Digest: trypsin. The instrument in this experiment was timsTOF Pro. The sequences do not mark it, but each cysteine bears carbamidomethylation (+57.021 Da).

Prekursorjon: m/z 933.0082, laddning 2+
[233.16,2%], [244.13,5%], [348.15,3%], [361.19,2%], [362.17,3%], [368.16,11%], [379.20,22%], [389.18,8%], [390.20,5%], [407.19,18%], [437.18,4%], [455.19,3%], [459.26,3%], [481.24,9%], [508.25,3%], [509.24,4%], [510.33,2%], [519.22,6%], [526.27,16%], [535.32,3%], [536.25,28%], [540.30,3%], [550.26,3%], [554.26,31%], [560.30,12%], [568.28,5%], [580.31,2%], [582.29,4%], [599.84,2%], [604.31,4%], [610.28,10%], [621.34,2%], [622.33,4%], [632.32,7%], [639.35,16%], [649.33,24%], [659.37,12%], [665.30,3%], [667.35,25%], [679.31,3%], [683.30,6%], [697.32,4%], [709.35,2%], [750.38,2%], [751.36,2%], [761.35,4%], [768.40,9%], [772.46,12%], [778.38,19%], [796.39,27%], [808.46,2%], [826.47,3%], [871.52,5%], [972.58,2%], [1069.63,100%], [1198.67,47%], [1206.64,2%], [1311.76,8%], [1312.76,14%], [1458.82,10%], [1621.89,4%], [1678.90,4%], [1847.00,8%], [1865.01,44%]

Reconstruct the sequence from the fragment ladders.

The uncharged mass of the precursor at m/z 933.0082 (2+) is 1864.002 Da.

The y-ion series, read from the C-terminus, with a start of 19.018 (water plus a proton):
y? 459.26: +440.24 = a gap that this step does not resolve
y? 560.30: +101.04 = T
y? 659.37: +99.07 = V
y? 772.46: +113.09 = L/I
y? 871.52: +99.06 = V
y? 972.58: +101.06 = T
y? 1069.63: +97.05 = P
y? 1198.67: +129.04 = E
y? 1311.76: +113.09 = L/I
y? 1458.82: +147.06 = F
y? 1621.89: +163.07 = Y
y? 1678.90: +57.01 = G
Spacing between the final y ion and MH+: 186.11 = a gap, perhaps S + V

With a proton (1.007) as the starting point, the b ladder from the N-terminus reads:
b? 244.13: +243.12 = a gap, perhaps D + K, or R + S
b? 407.19: +163.06 = Y
b? 554.26: +147.07 = F
b? 667.35: +113.09 = L/I
b? 796.39: +129.04 = E
b? 1206.64: +410.25 = a gap that this step does not resolve

Combined: <gap 186.11>GYFLEPTVLVT<gap 440.24>. These steps give only the mass of each gap. L = Leu or Ile.

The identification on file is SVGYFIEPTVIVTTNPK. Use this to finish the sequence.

SV weighs 186.100, for the gap of 186.11.
TNPK weighs 440.238, for the gap of 440.24.
The peptide's calculated mass is 1863.998 Da.

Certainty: 99%
Explained peaks: b3 (244.13), int GYF (368.16), a4 (379.20), b4-H2O (389.18), int FIE (390.20), b4 (407.19), y4 (459.26), int GYFI (481.24), int PTVIV (510.33), a5 (526.27), y10++ (535.32), b5-H2O (536.25), b5 (554.26), y5 (560.30), y11++ (599.84), a6 (639.35), b6-H2O (649.33), y6 (659.37), b6 (667.35), a7 (768.40), y7 (772.46), b7-H2O (778.38), b7 (796.39), y8 (871.52), y9 (972.58), y10 (1069.63), y11 (1198.67), b11 (1206.64), y12 (1311.76), y13 (1458.82), y14 (1621.89), y15 (1678.90), prec (1865.01)